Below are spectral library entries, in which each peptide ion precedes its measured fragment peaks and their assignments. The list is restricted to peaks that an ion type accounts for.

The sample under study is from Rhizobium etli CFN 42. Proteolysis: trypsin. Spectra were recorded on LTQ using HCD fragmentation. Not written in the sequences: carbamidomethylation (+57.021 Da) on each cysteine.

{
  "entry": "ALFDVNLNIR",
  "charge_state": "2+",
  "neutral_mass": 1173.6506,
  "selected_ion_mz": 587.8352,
  "peak_mz": [120.08, 157.13, 175.12, 185.13, 288.20, 402.25, 515.33, 629.38, 728.44, 843.47, 990.54],
  "int": [0.78, 0.70, 0.64, 0.36, 0.14, 0.18, 0.19, 0.60, 0.52, 0.81, 1.00],
  "assignment": ["F immonium", "a2", "y1", "b2", "y2", "y3", "y4", "y5", "y6", "y7", "y8"]
}
Confidence: 99%

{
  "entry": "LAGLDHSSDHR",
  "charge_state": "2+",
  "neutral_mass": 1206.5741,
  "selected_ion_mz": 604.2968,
  "peak_mz": [110.07, 157.13, 175.12, 185.13, 242.15, 286.14, 294.17, 312.18, 357.18, 369.67, 427.16, 427.18, 470.26, 483.73, 503.23, 512.24, 514.24, 538.75, 547.76, 579.33, 595.29, 601.27, 607.32, 694.36, 738.33, 853.36, 878.40, 896.41, 1005.48, 1023.47, 1033.48, 1094.50],
  "int": [0.03, 0.07, 0.15, 0.07, 0.16, 0.02, 0.05, 1.00, 0.03, 0.07, 0.05, 0.04, 0.03, 0.03, 0.04, 0.20, 0.05, 0.03, 0.17, 0.04, 0.10, 0.15, 0.08, 0.03, 0.20, 0.21, 0.07, 0.38, 0.02, 0.11, 0.02, 0.03],
  "assignment": ["H immonium", "a2", "y1", "b2", "b3", "int(GLD)", "y2-H2O", "y2", "int(AGLD)", "y6^2", "int(DHSS)", "y7^2", "b5", "y8^2", "y9-H2O^2", "y9^2", "y4", "y10-H2O^2", "y10^2", "a6", "prec-H2O^2", "y5", "b6", "b7", "y6", "y7", "b9-H2O", "b9", "a10", "y9", "b10", "y10"]
}
Confidence: 99%

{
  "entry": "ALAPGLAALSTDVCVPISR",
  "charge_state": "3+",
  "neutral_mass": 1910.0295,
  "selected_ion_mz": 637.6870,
  "peak_mz": [133.04, 157.13, 175.12, 185.13, 236.65, 256.17, 268.17, 339.20, 410.24, 455.26, 472.29, 495.33, 523.33, 571.36, 594.36, 665.40, 731.39, 778.49, 828.44, 830.46, 945.49, 1046.53, 1081.59, 1133.57, 1246.65],
  "int": [0.07, 0.31, 0.17, 0.42, 0.16, 0.15, 0.08, 0.12, 0.20, 0.07, 1.00, 0.08, 0.24, 0.30, 0.15, 0.13, 0.71, 0.09, 0.09, 0.21, 0.17, 0.13, 0.09, 0.20, 0.08],
  "assignment": ["C(cam) immonium", "a2", "y1", "b2", "y4^2", "b3", "int(PGL)", "int(LAPG)", "b5", "y4-NH3", "y4", "a6", "b6", "y5", "b7", "b8", "y6", "b9", "y16^2", "y7", "y8", "y9", "b12", "y10", "y11"]
}
Confidence: 99%